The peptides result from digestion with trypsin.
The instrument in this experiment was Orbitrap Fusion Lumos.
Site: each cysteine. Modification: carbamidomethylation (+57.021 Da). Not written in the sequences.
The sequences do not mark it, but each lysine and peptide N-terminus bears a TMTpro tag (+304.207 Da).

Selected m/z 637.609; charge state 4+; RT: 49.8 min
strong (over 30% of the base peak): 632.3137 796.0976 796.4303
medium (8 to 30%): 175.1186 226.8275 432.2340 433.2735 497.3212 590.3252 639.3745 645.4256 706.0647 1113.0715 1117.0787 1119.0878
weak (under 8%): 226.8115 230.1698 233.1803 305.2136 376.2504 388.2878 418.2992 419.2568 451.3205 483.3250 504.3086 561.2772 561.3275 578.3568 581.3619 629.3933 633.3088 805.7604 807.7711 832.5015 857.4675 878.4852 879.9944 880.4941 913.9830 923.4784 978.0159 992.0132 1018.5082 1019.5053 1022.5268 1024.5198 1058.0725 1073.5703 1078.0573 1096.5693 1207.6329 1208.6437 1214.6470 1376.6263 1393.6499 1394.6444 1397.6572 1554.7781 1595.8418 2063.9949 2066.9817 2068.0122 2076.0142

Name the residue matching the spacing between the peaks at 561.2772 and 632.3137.
The distance between the peaks is 71.0365, which fits the residue mass of alanine (A), 71.0371.

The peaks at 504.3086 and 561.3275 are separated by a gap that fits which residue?
The gap amounts to 57.0189; the matching residue is glycine (G) at residue mass 57.0215.

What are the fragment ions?
  175.1186 y1
  432.2340 y3
  561.2772 y4
  632.3137 y5
  590.3252 y7++
  1554.7781 y10
  1058.0725 y13++
  433.2735 b1
  504.3086 b2
  561.3275 b3
  497.3212 b4++
  639.3745 b9+++
  706.0647 b11+++
  923.4784 internal PYDKD
  305.2136 whole tag

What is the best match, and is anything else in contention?
1. QAGKPYDKDAEWAR - 99%

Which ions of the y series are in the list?
y1, y3, y4, y5, y7, y10 and y13.

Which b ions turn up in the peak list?
b1, b2, b3, b4, b9 and b11.